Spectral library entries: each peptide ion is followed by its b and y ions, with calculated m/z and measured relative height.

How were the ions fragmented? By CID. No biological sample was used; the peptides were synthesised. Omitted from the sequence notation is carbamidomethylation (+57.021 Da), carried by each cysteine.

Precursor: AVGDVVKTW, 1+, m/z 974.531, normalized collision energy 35
306.145 = 3 y(2)
343.161 = 9 b(4)
434.240 = 21 y(3)
442.230 = 22 b(5)
533.308 = 13 y(4)
541.298 = 33 b(6)
632.377 = 5 y(5)
669.393 = 23 b(7)
770.441 = 100 b(8)
804.425 = 10 y(7)
903.493 = 1 y(8)

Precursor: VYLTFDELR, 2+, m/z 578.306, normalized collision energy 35
263.139 = 44 b(2)
288.203 = 5 y(2)
376.223 = 18 b(3)
417.246 = 4 y(3)
447.240 = 9 y(7)(2+)
477.271 = 14 b(4)
528.772 = 5 y(8)(2+)
532.273 = 17 y(4)
624.339 = 5 b(5)
679.341 = 35 y(5)
739.366 = 2 b(6)
780.389 = 71 y(6)
868.409 = 2 b(7)
893.473 = 100 y(7)
981.493 = 2 b(8)
1056.536 = 4 y(8)

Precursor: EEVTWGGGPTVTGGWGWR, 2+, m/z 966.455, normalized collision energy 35
358.161 = 3 b(3)
361.198 = 2 y(2)
418.220 = 15 y(3)
459.209 = 3 b(4)
604.299 = 7 y(4)
644.315 = 3 y(13)(2+)
645.288 = 5 b(5)
661.320 = 9 y(5)
702.309 = 3 b(6)
718.342 = 30 y(6)
737.355 = 18 y(14)(2+)
759.331 = 3 b(7)
787.879 = 32 y(15)(2+)
816.352 = 8 b(8)
819.390 = 100 y(7)
837.413 = 8 y(16)(2+)
901.934 = 2 y(17)(2+)
913.405 = 2 b(9)
918.458 = 11 y(8)
1014.453 = 3 b(10)
1019.506 = 2 y(9)
1113.521 = 20 b(11)
1116.558 = 40 y(10)
1173.580 = 27 y(11)
1214.569 = 6 b(12)
1230.601 = 31 y(12)
1271.590 = 2 b(13)
1287.623 = 93 y(13)
1328.612 = 3 b(14)
1473.702 = 17 y(14)
1514.691 = 7 b(15)
1571.713 = 2 b(16)
1574.750 = 7 y(15)
1757.792 = 3 b(17)

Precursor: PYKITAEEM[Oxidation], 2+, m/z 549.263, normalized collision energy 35
166.053 = 34 y(1)
261.123 = 42 b(2)
295.096 = 48 y(2)
302.179 = 4 b(5)(2+)
389.218 = 66 b(3)
402.219 = 4 b(7)(2+)
424.138 = 17 y(3)
466.740 = 28 b(8)(2+)
495.176 = 85 y(4)
500.736 = 7 y(8)(2+)
502.302 = 83 b(4)
596.223 = 65 y(5)
603.350 = 71 b(5)
674.387 = 61 b(6)
709.307 = 60 y(6)
803.430 = 100 b(7)
837.402 = 90 y(7)
932.472 = 92 b(8)
1000.466 = 30 y(8)

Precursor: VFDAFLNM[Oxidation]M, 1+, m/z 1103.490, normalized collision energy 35
411.137 = 23 y(3)
433.208 = 4 b(4)
524.221 = 36 y(4)
580.277 = 22 b(5)
671.289 = 39 y(5)
693.361 = 40 b(6)
742.326 = 12 y(6)
807.404 = 47 b(7)
857.353 = 14 y(7)
954.439 = 100 b(8)
1004.422 = 3 y(8)

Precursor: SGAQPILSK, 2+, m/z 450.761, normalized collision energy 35
145.061 = 5 b(2)
147.113 = 1 y(1)
216.098 = 24 b(3)
234.145 = 11 y(2)
343.216 = 4 y(6)(2+)
344.156 = 34 b(4)
347.229 = 9 y(3)
378.734 = 14 y(7)(2+)
407.245 = 4 y(8)(2+)
441.209 = 13 b(5)
554.293 = 5 b(6)
557.366 = 100 y(5)
667.377 = 11 b(7)
685.424 = 21 y(6)
754.409 = 4 b(8)
756.461 = 6 y(7)

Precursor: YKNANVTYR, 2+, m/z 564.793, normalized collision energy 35
292.166 = 17 b(2)
338.182 = 3 y(2)
362.193 = 1 y(6)(2+)
406.208 = 6 b(3)
439.230 = 14 y(3)
477.246 = 10 b(4)
483.262 = 20 y(8)(2+)
538.298 = 14 y(4)
591.289 = 2 b(5)
652.341 = 13 y(5)
690.357 = 3 b(6)
723.378 = 24 y(6)
791.405 = 2 b(7)
837.421 = 100 y(7)
954.468 = 2 b(8)
965.516 = 1 y(8)

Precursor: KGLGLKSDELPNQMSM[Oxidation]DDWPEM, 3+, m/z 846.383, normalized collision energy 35
376.154 = 14 y(3)
464.759 = 1 b(9)(2+)
469.313 = 2 b(5)
521.301 = 8 b(10)(2+)
562.233 = 2 y(4)
684.440 = 1 b(7)
690.878 = 3 b(13)(2+)
756.398 = 9 b(14)(2+)
792.287 = 2 y(6)
799.914 = 2 b(15)(2+)
873.432 = 2 b(16)(2+)
939.322 = 3 y(7)
988.459 = 8 b(18)(2+)
1026.354 = 5 y(8)
1081.498 = 100 b(19)(2+)
1130.025 = 5 b(20)(2+)
1157.395 = 1 y(9)
1194.546 = 14 b(21)(2+)
1496.549 = 3 y(12)